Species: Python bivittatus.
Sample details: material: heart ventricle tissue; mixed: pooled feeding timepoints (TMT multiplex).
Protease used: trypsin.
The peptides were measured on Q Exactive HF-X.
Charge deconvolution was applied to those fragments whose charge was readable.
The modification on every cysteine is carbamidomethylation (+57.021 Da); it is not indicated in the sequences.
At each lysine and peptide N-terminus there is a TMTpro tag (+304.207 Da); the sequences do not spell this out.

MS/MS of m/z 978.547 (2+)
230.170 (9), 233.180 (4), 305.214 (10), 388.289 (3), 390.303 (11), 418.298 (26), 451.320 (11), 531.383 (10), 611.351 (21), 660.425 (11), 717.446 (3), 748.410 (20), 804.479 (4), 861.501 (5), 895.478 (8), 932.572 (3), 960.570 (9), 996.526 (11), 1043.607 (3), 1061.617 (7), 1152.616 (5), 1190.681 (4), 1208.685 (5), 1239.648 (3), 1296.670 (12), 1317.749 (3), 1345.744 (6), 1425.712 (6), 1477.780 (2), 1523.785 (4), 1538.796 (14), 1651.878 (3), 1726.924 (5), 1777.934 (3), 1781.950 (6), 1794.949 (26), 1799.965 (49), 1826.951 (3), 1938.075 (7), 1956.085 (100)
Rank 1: ILEGSGVTFHCK
Est. probability: 99%
Modifications: only the fixed ones
Molecular formula: C75[13C]14H144N18[15N]4O24S
Theoretical neutral mass: 1955.0796 Da
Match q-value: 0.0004
Organism: Python bivittatus
Measured neutral mass: 1955.079 Da
Order not shown by the fragments: none
Annotation: 305.214 whole tag; 390.303 a(1); 418.298 b(1); 451.320 y(1); 531.383 b(2); 611.351 y(2); 660.425 b(3); 717.446 b(4); 748.410 y(3); 804.479 b(5); 861.501 b(6); 895.478 y(4); 932.572 a(7); 960.570 b(7); 996.526 y(5); 1043.607 b(8)-H2O; 1061.617 b(8); 1152.616 y(7); 1190.681 b(9)-H2O; 1208.685 b(9); 1239.648 y(8); 1296.670 y(9); 1317.749 a(10); 1345.744 b(10); 1425.712 y(10); 1538.796 y(11); 1956.085 precursor